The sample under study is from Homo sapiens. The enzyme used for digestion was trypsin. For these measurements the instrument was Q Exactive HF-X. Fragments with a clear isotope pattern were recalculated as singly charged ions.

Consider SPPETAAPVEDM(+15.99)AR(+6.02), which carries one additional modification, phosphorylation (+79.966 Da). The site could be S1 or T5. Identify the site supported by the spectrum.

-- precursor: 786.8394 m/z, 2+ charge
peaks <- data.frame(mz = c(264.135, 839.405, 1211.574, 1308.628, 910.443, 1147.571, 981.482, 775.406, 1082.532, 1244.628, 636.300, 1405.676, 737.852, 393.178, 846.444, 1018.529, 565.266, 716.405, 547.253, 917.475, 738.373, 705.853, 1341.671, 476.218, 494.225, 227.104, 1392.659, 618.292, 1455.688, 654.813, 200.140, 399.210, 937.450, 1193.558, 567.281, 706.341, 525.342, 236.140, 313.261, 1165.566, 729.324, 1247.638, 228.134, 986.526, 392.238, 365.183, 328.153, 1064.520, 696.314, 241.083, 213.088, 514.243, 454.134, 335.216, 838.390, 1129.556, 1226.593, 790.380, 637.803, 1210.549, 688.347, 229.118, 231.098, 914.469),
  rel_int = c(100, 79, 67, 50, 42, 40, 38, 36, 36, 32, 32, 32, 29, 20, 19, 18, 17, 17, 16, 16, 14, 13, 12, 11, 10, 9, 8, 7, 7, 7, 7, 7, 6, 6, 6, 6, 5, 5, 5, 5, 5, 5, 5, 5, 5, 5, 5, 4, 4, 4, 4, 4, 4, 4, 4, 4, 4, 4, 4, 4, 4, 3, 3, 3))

S1 carries the modification: S(+79.97)PPETAAPVEDM(+15.99)AR(+6.02). The modification must be on S1, not on T5, to fit y(10) at 1082.532, y(11) at 1211.574 and y(12) at 1308.628.

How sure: 99%
Explained peaks:
213.088 → internal ET-H2O
227.104 → internal PE
229.118 → internal VE
231.098 → internal ET
264.135 → b(3)-H3PO4
328.153 → internal PET
335.216 → y(3)-CH4SO
393.178 → b(4)-H3PO4
399.210 → y(3)
494.225 → b(5)-H3PO4
514.243 → y(4)
565.266 → b(6)-H3PO4
567.281 → internal PPETAA
636.300 → b(7)-H3PO4
654.813 → y(12) 2+
737.852 → precursor-H3PO4 2+
775.406 → y(7)-CH4SO
839.405 → y(7)
846.444 → y(8)-CH4SO
910.443 → y(8)
981.482 → y(9)
1018.529 → y(10)-CH4SO
1064.520 → y(10)-H2O
1082.532 → y(10)
1147.571 → y(11)-CH4SO
1193.558 → y(11)-H2O
1211.574 → y(11)
1244.628 → y(12)-CH4SO
1308.628 → y(12)
1405.676 → y(13)